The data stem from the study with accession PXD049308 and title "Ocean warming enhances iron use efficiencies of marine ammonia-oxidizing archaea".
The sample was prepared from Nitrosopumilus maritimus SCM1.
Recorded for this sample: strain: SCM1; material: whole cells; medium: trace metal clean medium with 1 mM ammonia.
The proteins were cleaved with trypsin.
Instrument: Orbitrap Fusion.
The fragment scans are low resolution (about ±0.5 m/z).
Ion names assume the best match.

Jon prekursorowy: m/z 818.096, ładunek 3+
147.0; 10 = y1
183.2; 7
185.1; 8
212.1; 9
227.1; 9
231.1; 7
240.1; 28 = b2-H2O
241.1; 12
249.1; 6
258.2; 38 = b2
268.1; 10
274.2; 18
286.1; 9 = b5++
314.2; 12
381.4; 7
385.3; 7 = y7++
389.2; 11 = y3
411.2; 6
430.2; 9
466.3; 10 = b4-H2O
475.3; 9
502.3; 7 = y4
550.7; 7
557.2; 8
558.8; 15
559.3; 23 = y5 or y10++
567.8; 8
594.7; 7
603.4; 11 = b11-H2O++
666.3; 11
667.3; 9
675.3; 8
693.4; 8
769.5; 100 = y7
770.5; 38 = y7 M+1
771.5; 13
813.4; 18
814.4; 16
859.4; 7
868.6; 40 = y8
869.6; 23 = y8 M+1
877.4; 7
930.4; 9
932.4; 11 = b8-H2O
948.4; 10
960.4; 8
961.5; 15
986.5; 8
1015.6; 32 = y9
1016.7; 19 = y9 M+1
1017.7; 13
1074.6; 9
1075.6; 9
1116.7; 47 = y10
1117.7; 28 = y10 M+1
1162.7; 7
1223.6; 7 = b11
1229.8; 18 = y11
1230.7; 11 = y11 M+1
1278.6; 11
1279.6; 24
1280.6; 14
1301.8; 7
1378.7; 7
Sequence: EQPESMFTTTALTFVPIGLLEK
Est. probability: 0.90
Molecular formula: C112H178N24O35S; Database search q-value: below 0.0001; Residues the ladder does not order: E1-Q2, P3-S5, M6-A11, P16-G18, L20-E21